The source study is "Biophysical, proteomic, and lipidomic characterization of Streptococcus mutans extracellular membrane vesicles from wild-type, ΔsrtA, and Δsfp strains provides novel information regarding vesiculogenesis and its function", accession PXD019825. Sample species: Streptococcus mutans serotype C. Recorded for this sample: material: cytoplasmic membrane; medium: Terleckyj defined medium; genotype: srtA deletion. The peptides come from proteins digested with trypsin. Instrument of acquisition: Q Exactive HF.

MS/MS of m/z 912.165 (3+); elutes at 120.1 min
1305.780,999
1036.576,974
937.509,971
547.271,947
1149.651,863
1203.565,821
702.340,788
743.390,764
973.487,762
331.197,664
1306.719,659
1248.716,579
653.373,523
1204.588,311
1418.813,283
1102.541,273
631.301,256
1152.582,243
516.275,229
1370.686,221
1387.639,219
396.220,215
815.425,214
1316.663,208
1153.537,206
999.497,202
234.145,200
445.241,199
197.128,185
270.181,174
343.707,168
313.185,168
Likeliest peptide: RLPVIENDVLVGLLTEGTIADANPSK [fairly high]
Chemical formula: C120H204N32O40 | Calculated mass: 2733.4913 Da | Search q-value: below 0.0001 | From protein: CBS domain-containing protein (IGS65_000445, A0AAX1K3D0) | Residues: 34-59 | Measured neutral mass: 2733.473 Da | Order not shown by the fragments: R1-D8, G17-T18, S25-K26
Peak identities: [(197.13, "int. PV"), (234.15, "y2"), (270.18, "int. LVG"), (313.19, "y3-H2O"), (331.20, "y3"), (445.24, "y4"), (516.28, "y5"), (631.30, "y6"), (653.37, "b12++"), (702.34, "y7"), (815.43, "y8"), (937.51, "b8"), (973.49, "y10"), (1036.58, "b9"), (1102.54, "y11"), (1149.65, "b10"), (1203.57, "y12"), (1248.72, "b11"), (1316.66, "y13"), (1418.81, "b13")]